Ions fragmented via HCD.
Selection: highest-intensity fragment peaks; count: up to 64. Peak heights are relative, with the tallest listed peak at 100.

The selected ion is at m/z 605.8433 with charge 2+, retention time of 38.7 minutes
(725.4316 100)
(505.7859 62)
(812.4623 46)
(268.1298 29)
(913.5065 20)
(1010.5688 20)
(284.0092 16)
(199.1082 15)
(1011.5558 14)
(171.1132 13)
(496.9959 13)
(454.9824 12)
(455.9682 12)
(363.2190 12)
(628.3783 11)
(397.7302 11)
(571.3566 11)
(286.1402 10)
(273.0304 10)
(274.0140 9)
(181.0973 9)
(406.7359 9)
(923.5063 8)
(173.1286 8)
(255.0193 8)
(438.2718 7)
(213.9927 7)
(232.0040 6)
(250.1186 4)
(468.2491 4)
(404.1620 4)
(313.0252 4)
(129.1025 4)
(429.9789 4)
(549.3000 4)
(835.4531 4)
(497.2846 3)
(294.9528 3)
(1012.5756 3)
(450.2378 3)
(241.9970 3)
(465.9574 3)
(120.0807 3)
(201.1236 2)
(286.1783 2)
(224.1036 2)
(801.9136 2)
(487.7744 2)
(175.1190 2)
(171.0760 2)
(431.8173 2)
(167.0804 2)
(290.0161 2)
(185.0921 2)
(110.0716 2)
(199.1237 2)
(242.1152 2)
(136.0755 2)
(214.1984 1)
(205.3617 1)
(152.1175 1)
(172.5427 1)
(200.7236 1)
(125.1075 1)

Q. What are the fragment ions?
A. y1 = 175.12 | y5 = 571.36 | y6 = 628.38 | y7 = 725.43 | y7²⁺ = 363.22 | y8 = 812.46 | y8²⁺ = 406.74 | y9 = 913.51 | y10 = 1010.57 | y10²⁺ = 505.79 | y11²⁺ = 549.30 | b2 = 201.12 | y8-H2O²⁺ = 397.73 | b5-H2O = 468.25 | a2 = 173.13 | int(SP-H2O) = 167.08 | int(PT-CO) = 171.11 | int(PT-H2O) = 181.10 | int(SP) = 185.09 | int(PT) = 199.11 | int(SPG-H2O) = 224.10 | int(SPG) = 242.12 | int(SPT-H2O) = 268.13 | int(SPT) = 286.14

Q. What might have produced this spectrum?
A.
  LSPTSPGPLSVR - confident